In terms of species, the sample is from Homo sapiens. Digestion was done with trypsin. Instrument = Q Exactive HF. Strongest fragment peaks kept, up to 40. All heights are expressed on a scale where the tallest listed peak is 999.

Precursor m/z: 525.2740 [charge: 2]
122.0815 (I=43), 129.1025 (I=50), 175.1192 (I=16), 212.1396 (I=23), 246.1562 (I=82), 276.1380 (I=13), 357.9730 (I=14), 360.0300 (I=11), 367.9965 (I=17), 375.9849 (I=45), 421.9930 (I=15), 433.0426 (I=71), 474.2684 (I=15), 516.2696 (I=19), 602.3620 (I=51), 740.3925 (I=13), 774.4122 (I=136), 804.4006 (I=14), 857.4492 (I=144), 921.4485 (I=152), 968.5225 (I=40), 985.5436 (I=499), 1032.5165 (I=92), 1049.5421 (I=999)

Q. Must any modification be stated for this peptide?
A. Yes. Modification entry: oxidation on M2.

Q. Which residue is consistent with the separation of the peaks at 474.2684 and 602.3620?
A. Measured gap 128.0936 versus residue mass 128.0950: a match to lysine (K).

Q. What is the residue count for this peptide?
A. The peptide has 9 residues.

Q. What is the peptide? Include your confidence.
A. KM[Oxidation]GDKVEAR - 99%

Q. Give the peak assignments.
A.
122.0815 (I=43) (n/a), 129.1025 (I=50) (n/a), 175.1192 (I=16) (y1), 212.1396 (I=23) (b2-CH4SO), 246.1562 (I=82) (y2), 276.1380 (I=13) (b2), 357.9730 (I=14) (n/a), 360.0300 (I=11) (n/a), 367.9965 (I=17) (n/a), 375.9849 (I=45) (n/a), 421.9930 (I=15) (n/a), 433.0426 (I=71) (n/a), 474.2684 (I=15) (y4), 516.2696 (I=19) (prec-H2O++), 602.3620 (I=51) (y5), 740.3925 (I=13) (b7-CH4SO), 774.4122 (I=136) (y7), 804.4006 (I=14) (b7), 857.4492 (I=144) (y8-CH4SO), 921.4485 (I=152) (y8), 968.5225 (I=40) (n/a), 985.5436 (I=499) (n/a), 1032.5165 (I=92) (n/a), 1049.5421 (I=999) (prec)

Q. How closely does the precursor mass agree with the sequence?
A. Calculated m/z: 525.2740; error: -0.1 ppm.

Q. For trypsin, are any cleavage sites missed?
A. 2 missed, following K1 and K5.

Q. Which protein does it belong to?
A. Pyruvate carboxylase, mitochondrial (PC, P11498), residues 148 to 156.